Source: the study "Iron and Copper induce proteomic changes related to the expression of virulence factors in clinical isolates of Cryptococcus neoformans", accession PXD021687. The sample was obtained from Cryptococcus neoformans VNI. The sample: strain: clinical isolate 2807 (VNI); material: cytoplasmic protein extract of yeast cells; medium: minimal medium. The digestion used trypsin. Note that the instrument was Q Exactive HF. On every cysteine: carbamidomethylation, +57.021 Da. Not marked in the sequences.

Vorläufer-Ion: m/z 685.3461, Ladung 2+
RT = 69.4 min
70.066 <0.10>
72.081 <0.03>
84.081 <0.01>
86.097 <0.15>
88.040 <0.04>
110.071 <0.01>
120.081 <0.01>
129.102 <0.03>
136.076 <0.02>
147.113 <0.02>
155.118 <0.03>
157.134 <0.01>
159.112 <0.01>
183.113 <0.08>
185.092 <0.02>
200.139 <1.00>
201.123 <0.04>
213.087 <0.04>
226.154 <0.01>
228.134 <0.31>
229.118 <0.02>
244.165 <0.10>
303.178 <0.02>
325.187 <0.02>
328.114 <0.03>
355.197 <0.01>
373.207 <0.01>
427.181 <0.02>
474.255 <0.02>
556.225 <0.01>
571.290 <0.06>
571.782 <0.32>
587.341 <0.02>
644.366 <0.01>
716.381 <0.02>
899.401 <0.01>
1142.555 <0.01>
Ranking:
1) NLPDDVQ(deam)ITEPK (good, 95%)
Calculated monoisotopic mass: 1368.6773 Da
Explained intensity: 90%
Cleavages seen: 8 of 11
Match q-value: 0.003
Source protein: 40S ribosomal protein S3 (CNAG_00116, J9VD88)
Residues: 205-216
Organism: Cryptococcus neoformans
Observed mass: 1368.678 Da
Fragment assignments: 70.066 = Imm-P; 72.081 = Imm-V; 84.081 = Imm-K-NH3; 86.097 = Imm-L/I; 88.040 = Imm-D; 129.102 = y1-H2O; 147.113 = y1; 185.092 = internal PD-CO; 200.139 = a2; 201.123 = internal VQ(deam)-CO; 213.087 = internal PD; 226.154 = y2-H2O; 228.134 = b2; 229.118 = internal VQ(deam); 244.165 = y2; 325.187 = b3; 328.114 = internal PDD; 355.197 = y3-H2O; 373.207 = y3; 427.181 = internal PDDV; 474.255 = y4; 556.225 = internal PDDVQ(deam); 571.782 = y10^2; 587.341 = y5; 716.381 = y6; 1142.555 = y10